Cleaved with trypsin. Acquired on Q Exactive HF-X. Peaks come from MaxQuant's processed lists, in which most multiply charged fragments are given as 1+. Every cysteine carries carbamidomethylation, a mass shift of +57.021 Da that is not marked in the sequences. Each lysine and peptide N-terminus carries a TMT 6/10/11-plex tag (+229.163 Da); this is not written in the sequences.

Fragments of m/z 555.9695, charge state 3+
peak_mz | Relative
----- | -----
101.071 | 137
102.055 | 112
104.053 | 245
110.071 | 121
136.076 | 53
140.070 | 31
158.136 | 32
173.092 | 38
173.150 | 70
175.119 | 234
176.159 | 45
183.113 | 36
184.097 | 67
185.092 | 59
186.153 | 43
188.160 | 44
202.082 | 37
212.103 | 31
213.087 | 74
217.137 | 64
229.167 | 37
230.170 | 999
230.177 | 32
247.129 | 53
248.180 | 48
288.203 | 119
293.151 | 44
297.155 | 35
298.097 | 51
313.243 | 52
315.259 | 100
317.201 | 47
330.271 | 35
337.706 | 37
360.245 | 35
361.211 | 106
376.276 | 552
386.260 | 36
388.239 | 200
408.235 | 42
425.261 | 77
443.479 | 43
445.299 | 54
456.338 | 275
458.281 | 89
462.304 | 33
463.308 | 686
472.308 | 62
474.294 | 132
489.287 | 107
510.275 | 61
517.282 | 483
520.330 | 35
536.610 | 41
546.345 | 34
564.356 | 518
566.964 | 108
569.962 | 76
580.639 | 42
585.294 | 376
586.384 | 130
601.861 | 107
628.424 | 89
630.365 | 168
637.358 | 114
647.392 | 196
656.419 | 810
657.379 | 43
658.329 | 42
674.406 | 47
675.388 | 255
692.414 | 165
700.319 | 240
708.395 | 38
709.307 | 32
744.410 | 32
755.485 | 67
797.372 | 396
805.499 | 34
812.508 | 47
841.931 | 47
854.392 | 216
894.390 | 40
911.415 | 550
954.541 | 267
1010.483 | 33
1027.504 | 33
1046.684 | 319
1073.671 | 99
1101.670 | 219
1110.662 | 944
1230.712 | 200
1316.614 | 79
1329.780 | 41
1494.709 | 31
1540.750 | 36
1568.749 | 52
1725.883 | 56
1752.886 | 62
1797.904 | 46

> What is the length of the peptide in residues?
13 amino acid residues.

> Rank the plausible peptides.
LLEAVGGPDCHLR [secure, 99%]

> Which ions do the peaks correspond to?
175.119  y1 +R
288.203  y2 +L
425.261  y3 +H
585.294  y4 +C
293.151  y4++
700.319  y5 +D
797.372  y6 +P
854.392  y7 +G
911.415  y8 +G
1010.483  y9 +V
456.338  b2 +LL
656.419  b4 +EA
755.485  b5 +V
812.508  b6 +G
408.235  y3-NH3
894.390  y8-NH3
315.259  a1
628.424  a4
212.103  internal GGP
102.055  imm(E)
110.071  imm(H)
230.170  tag ion

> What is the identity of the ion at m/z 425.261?
The ion y3 gives the peak at m/z 425.261; it corresponds to the last 3 residues (HLR), charge 1+.

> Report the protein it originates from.
Sec1 family domain-containing protein 2 (SCFD2, Q8WU76), residues 45 to 57.

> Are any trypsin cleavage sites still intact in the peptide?
No missed sites.